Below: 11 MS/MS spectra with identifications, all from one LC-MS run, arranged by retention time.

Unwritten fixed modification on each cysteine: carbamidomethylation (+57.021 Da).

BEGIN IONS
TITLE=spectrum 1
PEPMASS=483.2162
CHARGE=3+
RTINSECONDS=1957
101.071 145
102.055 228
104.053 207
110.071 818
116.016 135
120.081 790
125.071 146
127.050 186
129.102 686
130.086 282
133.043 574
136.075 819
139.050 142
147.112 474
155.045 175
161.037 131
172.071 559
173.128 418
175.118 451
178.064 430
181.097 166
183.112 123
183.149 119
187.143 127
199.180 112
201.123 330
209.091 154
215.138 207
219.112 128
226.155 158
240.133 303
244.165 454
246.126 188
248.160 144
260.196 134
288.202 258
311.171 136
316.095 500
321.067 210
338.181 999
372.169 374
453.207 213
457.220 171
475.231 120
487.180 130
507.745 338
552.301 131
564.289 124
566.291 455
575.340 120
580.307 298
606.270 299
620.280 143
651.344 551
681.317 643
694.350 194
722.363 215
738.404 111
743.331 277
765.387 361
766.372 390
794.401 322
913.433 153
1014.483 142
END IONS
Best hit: CCLTGLHMCAPK [0.99]
Chemical formula: C58H98N18O17S4
Monoisotopic mass: 1446.6240 Da
Cleavages seen: 8 of 11
Protein match: Uncharacterized protein LOC116296194 (LOC116296194, A0A6P8HUF2)
Residues whose order the peaks leave open: G5-L6, C9-A10
Fragment annotation:
- imm M, 104.053
- imm H, 110.071
- y1-H2O+, 129.102
- y1-NH3+, 130.086
- a1+, 133.043
- y1+, 147.112
- y2-H2O+, 226.155
- y2+, 244.165
- b2+, 321.067
- y6++, 372.169
- y8++, 457.220
- y4+, 475.231
- y9++, 507.745
- y10++, 564.289
- y5+, 606.270
- y6+, 743.331
- y8+, 913.433
- y9+, 1014.483

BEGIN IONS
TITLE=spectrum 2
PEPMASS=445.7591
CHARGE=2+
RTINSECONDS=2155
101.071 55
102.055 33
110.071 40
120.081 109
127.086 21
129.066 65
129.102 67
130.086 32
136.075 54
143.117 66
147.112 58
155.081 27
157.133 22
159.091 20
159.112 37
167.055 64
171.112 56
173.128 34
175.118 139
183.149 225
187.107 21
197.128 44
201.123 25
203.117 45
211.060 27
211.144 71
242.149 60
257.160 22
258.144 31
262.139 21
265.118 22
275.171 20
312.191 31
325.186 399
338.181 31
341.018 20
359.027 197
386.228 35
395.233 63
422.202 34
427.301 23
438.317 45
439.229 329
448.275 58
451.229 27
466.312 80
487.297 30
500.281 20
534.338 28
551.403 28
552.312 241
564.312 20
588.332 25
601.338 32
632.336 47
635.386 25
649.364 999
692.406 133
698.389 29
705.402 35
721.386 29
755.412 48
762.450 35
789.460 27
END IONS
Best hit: TPGTFLVR [0.90]
Chemical formula: C41H67N11O11
Monoisotopic mass: 889.5022 Da
Cleavages seen: 5 of 7
Protein match: Crk-like protein isoform X1 (LOC116308624, A0A6P8J5J2)
Residues whose order the peaks leave open: F5-V7
Fragment annotation:
- imm F, 120.081
- a2+, 171.112
- y1+, 175.118
- y2-NH3+, 257.160
- y7-H2O++, 386.228
- y7++, 395.233
- y4+, 534.338
- y5+, 635.386
- y6+, 692.406
- b7-H2O+, 698.389
- y7+, 789.460
Probably mixed in: GALPITYR/2 at m/z 445.76, with b2+ 129.066, b3+ 242.149, y2+ 338.181, y3+ 439.229, y4+ 552.312, y5+ 649.364, y6+ 762.450

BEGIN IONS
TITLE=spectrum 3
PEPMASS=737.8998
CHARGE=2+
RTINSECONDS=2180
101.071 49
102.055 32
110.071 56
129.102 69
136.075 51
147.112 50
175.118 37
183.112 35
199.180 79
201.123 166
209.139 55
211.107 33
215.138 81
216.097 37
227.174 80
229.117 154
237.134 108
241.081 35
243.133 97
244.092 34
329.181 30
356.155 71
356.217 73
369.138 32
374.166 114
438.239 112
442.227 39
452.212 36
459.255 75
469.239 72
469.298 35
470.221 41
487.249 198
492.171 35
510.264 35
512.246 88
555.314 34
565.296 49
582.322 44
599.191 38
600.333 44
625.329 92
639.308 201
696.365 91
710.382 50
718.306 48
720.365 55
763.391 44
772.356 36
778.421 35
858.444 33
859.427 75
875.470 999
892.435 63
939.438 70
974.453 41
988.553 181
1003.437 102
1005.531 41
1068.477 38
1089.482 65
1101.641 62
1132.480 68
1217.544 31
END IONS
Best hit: TGSQIIPPSPGPAPR [0.90]
Chemical formula: C65H107N19O20
Monoisotopic mass: 1473.7940 Da
Cleavages seen: 5 of 14
Protein match: Myoferlin-like isoform X1 (LOC116291256, A0A6P8HCV5)
Residues whose order the peaks leave open: T1-Q4, P8-P14
Fragment annotation:
- imm Q, 101.071
- y1+, 175.118
- SQI internal, 329.181
- b4-H2O+, 356.155
- b4+, 374.166
- y9++, 438.239
- a5+, 459.255
- b5-H2O+, 469.239
- b5-NH3+, 470.221
- b5+, 487.249
- b6-H2O+, 582.322
- b6+, 600.333
- y8+, 778.421
- y9-NH3+, 858.444
- y9+, 875.470
- y10+, 988.553
- y11+, 1101.641

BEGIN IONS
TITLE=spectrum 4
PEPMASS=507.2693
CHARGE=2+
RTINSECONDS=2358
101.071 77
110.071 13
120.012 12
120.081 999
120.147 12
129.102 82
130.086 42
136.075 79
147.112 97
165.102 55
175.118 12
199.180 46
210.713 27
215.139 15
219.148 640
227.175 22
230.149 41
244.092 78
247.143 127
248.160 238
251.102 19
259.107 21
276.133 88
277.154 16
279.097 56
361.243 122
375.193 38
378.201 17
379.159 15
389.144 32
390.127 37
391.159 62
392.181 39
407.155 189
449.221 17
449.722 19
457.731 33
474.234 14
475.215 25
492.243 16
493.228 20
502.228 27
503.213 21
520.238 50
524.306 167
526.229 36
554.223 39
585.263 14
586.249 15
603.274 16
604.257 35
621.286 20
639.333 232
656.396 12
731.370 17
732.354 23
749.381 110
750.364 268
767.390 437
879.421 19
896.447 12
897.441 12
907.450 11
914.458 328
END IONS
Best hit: VFQDYLTK [0.99]
Chemical formula: C48H72N10O14
Monoisotopic mass: 1012.5229 Da
Cleavages seen: 7 of 7
Protein match: Nascent polypeptide-associated complex subunit alpha, muscle-specific form-like isoform X1 (LOC116289450, A0A6P8H9N4)
Residues whose order the peaks leave open: none
Fragment annotation:
- imm Q, 101.071
- imm F, 120.081
- y1-H2O+, 129.102
- y1-NH3+, 130.086
- imm Y, 136.075
- y1+, 147.112
- LT internal, 215.139
- a2+, 219.148
- y2-H2O+, 230.149
- QD internal, 244.092
- b2+, 247.143
- y2+, 248.160
- DY-CO internal, 251.102
- FQ internal, 276.133
- YL internal, 277.154
- DY internal, 279.097
- y3+, 361.243
- y6-H2O++, 375.193
- YLT internal, 378.201
- FQD internal, 391.159
- DYL internal, 392.181
- QDY internal, 407.155
- y7-NH3++, 449.221
- y7-NH3++ isotope, 449.722
- y7++, 457.731
- DYLT internal, 493.228
- QDYL internal, 520.238
- y4+, 524.306
- FQDY internal, 554.223
- y5+, 639.333
- y6-H2O+, 749.381
- y6-NH3+, 750.364
- y6+, 767.390
- y7-H2O+, 896.447
- y7+, 914.458

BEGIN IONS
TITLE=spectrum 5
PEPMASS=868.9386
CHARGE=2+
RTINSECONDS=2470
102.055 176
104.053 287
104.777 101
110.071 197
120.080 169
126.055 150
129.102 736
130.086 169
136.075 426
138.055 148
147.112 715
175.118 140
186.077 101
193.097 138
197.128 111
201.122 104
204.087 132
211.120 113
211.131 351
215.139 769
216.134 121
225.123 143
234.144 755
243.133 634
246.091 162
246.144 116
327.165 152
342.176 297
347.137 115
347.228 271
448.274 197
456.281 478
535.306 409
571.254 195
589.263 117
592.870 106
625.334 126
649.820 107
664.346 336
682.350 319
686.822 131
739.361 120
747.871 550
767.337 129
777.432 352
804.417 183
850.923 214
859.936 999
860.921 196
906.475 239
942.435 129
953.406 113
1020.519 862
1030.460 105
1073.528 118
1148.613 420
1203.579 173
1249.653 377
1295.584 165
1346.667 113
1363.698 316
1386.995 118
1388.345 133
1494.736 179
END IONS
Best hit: ELMNTKNELESTLSK [0.99]
Chemical formula: C72H125N19O28S
Monoisotopic mass: 1735.8662 Da
Cleavages seen: 14 of 14
Protein match: Major antigen-like (LOC116302485, A0A6P8ILG1)
Residues whose order the peaks leave open: none
Fragment annotation:
- a1+, 102.055
- imm M, 104.053
- y1-H2O+, 129.102
- y1-NH3+, 130.086
- y1+, 147.112
- LS internal, 201.122
- a2+, 215.139
- y2-H2O+, 216.134
- b2-H2O+, 225.123
- y2+, 234.144
- b2+, 243.133
- MN internal, 246.091
- MNT internal, 347.137
- y3+, 347.228
- y4+, 448.274
- y5+, 535.306
- b5-H2O+, 571.254
- b5+, 589.263
- y11++, 625.334
- y6+, 664.346
- y12++, 682.350
- b12-H2O++, 686.822
- y13-NH3++, 739.361
- y13++, 747.871
- y7+, 777.432
- y14++, 804.417
- precursor-H2O++, 859.936
- y8+, 906.475
- b8-H2O+, 942.435
- y9+, 1020.519
- b9+, 1073.528
- y10+, 1148.613
- y11+, 1249.653
- y12-NH3+, 1346.667
- y12+, 1363.698
- y13+, 1494.736

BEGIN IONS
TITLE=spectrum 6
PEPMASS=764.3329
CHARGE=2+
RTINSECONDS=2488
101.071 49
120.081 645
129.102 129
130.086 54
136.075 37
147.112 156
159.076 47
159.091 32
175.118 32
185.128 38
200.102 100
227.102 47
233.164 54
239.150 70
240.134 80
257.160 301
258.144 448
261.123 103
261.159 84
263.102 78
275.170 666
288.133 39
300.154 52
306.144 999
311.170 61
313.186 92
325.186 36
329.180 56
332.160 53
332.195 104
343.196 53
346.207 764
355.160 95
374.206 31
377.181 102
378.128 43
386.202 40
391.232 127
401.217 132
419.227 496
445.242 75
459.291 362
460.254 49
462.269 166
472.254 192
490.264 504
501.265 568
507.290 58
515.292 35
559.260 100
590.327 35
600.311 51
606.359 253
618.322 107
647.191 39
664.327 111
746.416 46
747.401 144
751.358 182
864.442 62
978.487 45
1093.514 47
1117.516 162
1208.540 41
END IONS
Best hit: GDFDDNLSYPEQK [0.99]
Chemical formula: C66H94N16O26
Monoisotopic mass: 1526.6525 Da
Cleavages seen: 9 of 12
Protein match: Vacuolar protein sorting-associated protein 29 (LOC116298841, A0A6P8I7I8)
Residues whose order the peaks leave open: G1-F3, P10-E11
Fragment annotation:
- imm Q, 101.071
- imm F, 120.081
- y1-H2O+, 129.102
- y1-NH3+, 130.086
- imm Y, 136.075
- y1+, 147.112
- y2-H2O+, 257.160
- y2-NH3+, 258.144
- y2+, 275.170
- PEQ internal, 355.160
- DFD internal, 378.128
- y3-H2O+, 386.202
- y4+, 501.265
- b6-NH3+, 647.191
- y5+, 664.327
- y6+, 751.358
- y7+, 864.442
- y8+, 978.487
- y9+, 1093.514
- y10+, 1208.540

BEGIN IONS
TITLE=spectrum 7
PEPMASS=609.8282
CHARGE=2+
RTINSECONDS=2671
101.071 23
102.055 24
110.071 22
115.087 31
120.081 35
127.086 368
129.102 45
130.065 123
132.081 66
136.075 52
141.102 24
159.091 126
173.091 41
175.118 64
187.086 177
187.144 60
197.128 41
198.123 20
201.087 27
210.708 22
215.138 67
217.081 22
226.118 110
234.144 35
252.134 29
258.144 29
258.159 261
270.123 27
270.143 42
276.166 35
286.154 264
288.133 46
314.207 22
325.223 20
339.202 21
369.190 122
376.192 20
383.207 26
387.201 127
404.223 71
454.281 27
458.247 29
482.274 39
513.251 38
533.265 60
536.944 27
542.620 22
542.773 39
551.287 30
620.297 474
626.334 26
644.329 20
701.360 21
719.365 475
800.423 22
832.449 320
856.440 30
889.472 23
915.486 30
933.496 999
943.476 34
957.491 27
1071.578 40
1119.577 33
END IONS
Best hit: VWTLVSEQTR [0.99]
Chemical formula: C54H87N15O17
Monoisotopic mass: 1217.6404 Da
Cleavages seen: 9 of 9
Protein match: Large ribosomal subunit protein uL15 (LOC116293850, A0A6P8HX90)
Residues whose order the peaks leave open: none
Fragment annotation:
- imm Q, 101.071
- imm E, 102.055
- imm W, 159.091
- y1+, 175.118
- TL-CO internal, 187.144
- TL-H2O internal, 197.128
- TL internal, 215.138
- SE internal, 217.081
- a2+, 258.159
- WT-H2O internal, 270.123
- y2+, 276.166
- b2+, 286.154
- WT internal, 288.133
- TLV internal, 314.207
- b3-H2O+, 369.190
- b3+, 387.201
- y3+, 404.223
- y8-H2O++, 458.247
- b4-H2O+, 482.274
- y4+, 533.265
- y9-H2O++, 551.287
- y5+, 620.297
- y6-H2O+, 701.360
- y6+, 719.365
- y7+, 832.449
- y8-H2O+, 915.486
- y8+, 933.496
- b8+, 943.476
- y9+, 1119.577

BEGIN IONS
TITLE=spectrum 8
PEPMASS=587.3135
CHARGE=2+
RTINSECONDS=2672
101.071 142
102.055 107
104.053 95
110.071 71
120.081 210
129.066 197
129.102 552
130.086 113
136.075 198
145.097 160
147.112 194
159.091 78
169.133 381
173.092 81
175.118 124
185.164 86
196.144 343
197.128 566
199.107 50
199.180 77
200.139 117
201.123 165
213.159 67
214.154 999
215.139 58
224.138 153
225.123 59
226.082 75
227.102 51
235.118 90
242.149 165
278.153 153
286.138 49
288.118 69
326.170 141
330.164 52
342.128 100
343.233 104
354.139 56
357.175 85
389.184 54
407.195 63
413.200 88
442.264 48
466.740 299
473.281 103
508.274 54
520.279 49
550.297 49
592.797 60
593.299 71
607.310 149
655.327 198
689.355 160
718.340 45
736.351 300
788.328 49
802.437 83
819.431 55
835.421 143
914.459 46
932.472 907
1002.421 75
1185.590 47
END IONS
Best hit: QIPVESLEMK [0.99]
Chemical formula: C51H88N12O17S
Monoisotopic mass: 1172.6111 Da
Cleavages seen: 8 of 9
Protein match: Eukaryotic translation initiation factor 3 subunit B (LOC116293020, A0A6P8HUI6)
Residues whose order the peaks leave open: Q1-I2
Fragment annotation:
- a1+, 101.071
- imm E, 102.055
- imm M, 104.053
- y1-H2O+, 129.102
- y1-NH3+, 130.086
- y1+, 147.112
- PV-CO internal, 169.133
- PV internal, 197.128
- SL internal, 201.123
- a2+, 214.154
- b2-H2O+, 224.138
- b2-NH3+, 225.123
- b2+, 242.149
- y2+, 278.153
- PVE internal, 326.170
- ESL internal, 330.164
- y3-H2O+, 389.184
- y3+, 407.195
- PVES internal, 413.200
- y8++, 466.740
- y4+, 520.279
- y5+, 607.310
- PVESLE internal, 655.327
- y6-H2O+, 718.340
- y6+, 736.351
- y7+, 835.421
- y8-H2O+, 914.459
- y8+, 932.472

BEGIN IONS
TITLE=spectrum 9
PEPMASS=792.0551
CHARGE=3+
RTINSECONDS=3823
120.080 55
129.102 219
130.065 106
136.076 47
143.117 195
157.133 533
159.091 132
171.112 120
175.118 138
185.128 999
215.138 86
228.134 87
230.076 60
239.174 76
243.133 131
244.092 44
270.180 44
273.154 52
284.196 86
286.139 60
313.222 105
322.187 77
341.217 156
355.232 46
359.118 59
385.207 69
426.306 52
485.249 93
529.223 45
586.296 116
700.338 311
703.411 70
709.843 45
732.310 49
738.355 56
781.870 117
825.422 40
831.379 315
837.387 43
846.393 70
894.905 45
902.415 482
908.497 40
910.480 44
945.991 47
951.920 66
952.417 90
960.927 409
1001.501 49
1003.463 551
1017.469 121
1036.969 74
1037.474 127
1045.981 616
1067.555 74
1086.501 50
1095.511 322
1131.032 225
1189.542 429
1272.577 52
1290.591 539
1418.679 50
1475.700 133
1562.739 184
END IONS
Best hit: IAVGIDNESGKTWTAMNTYFR [0.99]
Chemical formula: C105H160N28O33S
Monoisotopic mass: 2373.1423 Da
Cleavages seen: 19 of 20
Protein match: DELTA-actitoxin-Afr1a (B9W5G6)
Residues whose order the peaks leave open: D6-N7
Fragment annotation:
- imm F, 120.080
- imm Y, 136.076
- AV-CO internal, 143.117
- a2+, 157.133
- imm W, 159.091
- AV internal, 171.112
- y1+, 175.118
- b2+, 185.128
- AVG internal, 228.134
- DN internal, 230.076
- NE internal, 244.092
- VGI internal, 270.180
- SGK internal, 273.154
- b3+, 284.196
- GID internal, 286.139
- a4+, 313.222
- y2+, 322.187
- b4+, 341.217
- DNE internal, 359.118
- VGID internal, 385.207
- y3+, 485.249
- y4+, 586.296
- y5+, 700.338
- y11++, 709.843
- y12++, 738.355
- y13++, 781.870
- y6+, 831.379
- y14-H2O++, 837.387
- y14++, 846.393
- y15-NH3++, 894.905
- y7+, 902.415
- y16-H2O++, 951.920
- y16-NH3++, 952.417
- y16++, 960.927
- y8+, 1003.463
- y17++, 1017.469
- y18-H2O++, 1036.969
- y18-NH3++, 1037.474
- y18++, 1045.981
- y19-H2O++, 1086.501
- y19++, 1095.511
- y20++, 1131.032
- y9+, 1189.542
- y10-H2O+, 1272.577
- y10+, 1290.591
- y11+, 1418.679
- y12+, 1475.700
- y13+, 1562.739

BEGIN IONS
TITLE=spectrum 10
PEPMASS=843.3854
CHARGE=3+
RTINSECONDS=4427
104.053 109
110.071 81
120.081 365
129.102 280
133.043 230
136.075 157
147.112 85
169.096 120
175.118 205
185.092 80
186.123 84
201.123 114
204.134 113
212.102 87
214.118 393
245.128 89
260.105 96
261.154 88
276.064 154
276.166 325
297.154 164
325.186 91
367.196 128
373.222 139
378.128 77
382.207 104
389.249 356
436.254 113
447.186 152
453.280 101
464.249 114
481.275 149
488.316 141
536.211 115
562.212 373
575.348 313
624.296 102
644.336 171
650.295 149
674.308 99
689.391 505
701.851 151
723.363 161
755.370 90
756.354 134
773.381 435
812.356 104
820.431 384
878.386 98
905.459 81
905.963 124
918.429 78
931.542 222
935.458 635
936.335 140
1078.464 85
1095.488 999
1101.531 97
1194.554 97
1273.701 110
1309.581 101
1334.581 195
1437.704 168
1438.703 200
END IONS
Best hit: VGPNLYEPSFDDVCDMNSVITR [0.99]
Chemical formula: C108H166N28O38S2
Monoisotopic mass: 2527.1359 Da
Cleavages seen: 14 of 21
Protein match: Poly [ADP-ribose] polymerase tankyrase-like (LOC116301320, A0A6P8IH97)
Residues whose order the peaks leave open: V1-L5, P8-D11
Fragment annotation:
- imm M, 104.053
- imm F, 120.081
- a2+, 129.102
- imm C(cam), 133.043
- imm Y, 136.075
- y1+, 175.118
- PS internal, 185.092
- y3-H2O++, 186.123
- PN internal, 212.102
- VC internal, 260.105
- CD internal, 276.064
- y2+, 276.166
- PNL internal, 325.186
- FDD internal, 378.128
- GPNL internal, 382.207
- y3+, 389.249
- PSFD internal, 447.186
- a5+, 453.280
- b5-NH3+, 464.249
- b5+, 481.275
- y4+, 488.316
- PSFDD internal, 562.212
- y5+, 575.348
- b6+, 644.336
- y6+, 689.391
- b7-H2O+, 755.370
- b7-NH3+, 756.354
- b7+, 773.381
- y7+, 820.431
- y15++, 878.386
- y8-NH3+, 918.429
- y8+, 935.458
- y9-NH3+, 1078.464
- y9+, 1095.488
- y10+, 1194.554
- y11+, 1309.581
- b12+, 1334.581

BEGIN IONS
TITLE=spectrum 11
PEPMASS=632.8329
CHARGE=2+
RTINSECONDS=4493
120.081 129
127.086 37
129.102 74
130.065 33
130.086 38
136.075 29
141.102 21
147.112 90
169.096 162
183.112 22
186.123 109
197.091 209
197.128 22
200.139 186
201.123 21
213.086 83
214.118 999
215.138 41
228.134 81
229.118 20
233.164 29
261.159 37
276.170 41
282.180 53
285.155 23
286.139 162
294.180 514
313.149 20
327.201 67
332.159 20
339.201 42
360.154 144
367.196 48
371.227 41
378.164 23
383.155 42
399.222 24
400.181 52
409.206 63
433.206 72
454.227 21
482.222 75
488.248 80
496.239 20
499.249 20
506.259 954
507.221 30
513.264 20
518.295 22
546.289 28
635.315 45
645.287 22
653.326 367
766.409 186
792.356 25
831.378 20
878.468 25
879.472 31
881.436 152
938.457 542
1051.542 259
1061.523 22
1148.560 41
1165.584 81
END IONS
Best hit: VNLGDIFPDFK [0.99]
Chemical formula: C60H89N13O17
Monoisotopic mass: 1263.6499 Da
Cleavages seen: 10 of 10
Protein match: Peroxiredoxin-6-like (LOC116304834, A0A6P8IU89)
Residues whose order the peaks leave open: none
Fragment annotation:
- imm F, 120.081
- y1-H2O+, 129.102
- y1-NH3+, 130.086
- y1+, 147.112
- a2+, 186.123
- b2-NH3+, 197.091
- NL-CO internal, 200.139
- DI-CO internal, 201.123
- PD internal, 213.086
- b2+, 214.118
- NL internal, 228.134
- DI internal, 229.118
- IF-CO internal, 233.164
- IF internal, 261.159
- y2-H2O+, 276.170
- NLG internal, 285.155
- LGD internal, 286.139
- y2+, 294.180
- b3+, 327.201
- FPD internal, 360.154
- b4-NH3+, 367.196
- LGDI internal, 399.222
- NLGD internal, 400.181
- y3+, 409.206
- GDIF internal, 433.206
- b5-NH3+, 482.222
- y4-H2O+, 488.248
- b5+, 499.249
- y4+, 506.259
- FPDF internal, 507.221
- y5-H2O+, 635.315
- y5+, 653.326
- y6+, 766.409
- y7+, 881.436
- y8+, 938.457
- y9+, 1051.542
- y10-NH3+, 1148.560
- y10+, 1165.584

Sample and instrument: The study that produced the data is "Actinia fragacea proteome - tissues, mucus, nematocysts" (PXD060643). The biological source of the sample is Actinia fragacea. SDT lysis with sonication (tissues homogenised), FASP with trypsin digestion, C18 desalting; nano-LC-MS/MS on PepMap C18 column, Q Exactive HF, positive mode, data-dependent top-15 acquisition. Conditions of this sample: material: nematocysts; extract: SDT buffer protein extract, trypsin digest. Digestion protease: trypsin. Instrument = Q Exactive HF.